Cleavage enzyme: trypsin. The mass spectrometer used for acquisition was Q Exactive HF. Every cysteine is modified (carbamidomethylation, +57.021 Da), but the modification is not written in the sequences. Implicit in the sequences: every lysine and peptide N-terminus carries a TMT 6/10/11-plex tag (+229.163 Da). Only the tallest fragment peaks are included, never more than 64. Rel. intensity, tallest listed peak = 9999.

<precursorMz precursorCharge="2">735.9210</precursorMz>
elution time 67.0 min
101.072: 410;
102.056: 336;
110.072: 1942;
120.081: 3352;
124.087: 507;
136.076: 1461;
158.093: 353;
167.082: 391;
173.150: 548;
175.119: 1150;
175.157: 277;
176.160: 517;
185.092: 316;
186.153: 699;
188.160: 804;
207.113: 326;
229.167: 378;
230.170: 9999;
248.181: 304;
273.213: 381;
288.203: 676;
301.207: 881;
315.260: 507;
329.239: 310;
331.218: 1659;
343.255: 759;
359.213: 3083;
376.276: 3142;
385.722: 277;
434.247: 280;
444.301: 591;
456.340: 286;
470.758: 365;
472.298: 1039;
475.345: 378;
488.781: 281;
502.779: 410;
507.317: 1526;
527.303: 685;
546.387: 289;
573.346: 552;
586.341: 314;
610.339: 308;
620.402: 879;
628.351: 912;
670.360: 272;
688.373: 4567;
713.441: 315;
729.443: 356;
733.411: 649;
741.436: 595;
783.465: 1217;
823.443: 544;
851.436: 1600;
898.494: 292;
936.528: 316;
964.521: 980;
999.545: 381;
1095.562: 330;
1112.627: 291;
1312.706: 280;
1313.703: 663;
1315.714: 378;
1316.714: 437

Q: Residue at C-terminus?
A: Lysine, K.

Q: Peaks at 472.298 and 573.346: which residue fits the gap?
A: The interval measures 101.048 and matches threonine (T), residue mass 101.048.

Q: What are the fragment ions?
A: y1 = 376.28, y4 = 783.47, y5 = 898.49, y6 = 999.55, b1 = 343.26, b2 = 472.30, b3 = 573.35, b4 = 688.37, b7 = 1095.56, b4-H2O = 670.36, a1 = 315.26, a2 = 444.30, imm E = 102.06, imm F = 120.08, intact tag = 230.17

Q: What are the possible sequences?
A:
1. LETDFM(ox)IK (prob. 0.99)

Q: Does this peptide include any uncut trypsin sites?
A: It has none.

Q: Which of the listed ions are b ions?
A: b1, b2, b3, b4 and b7.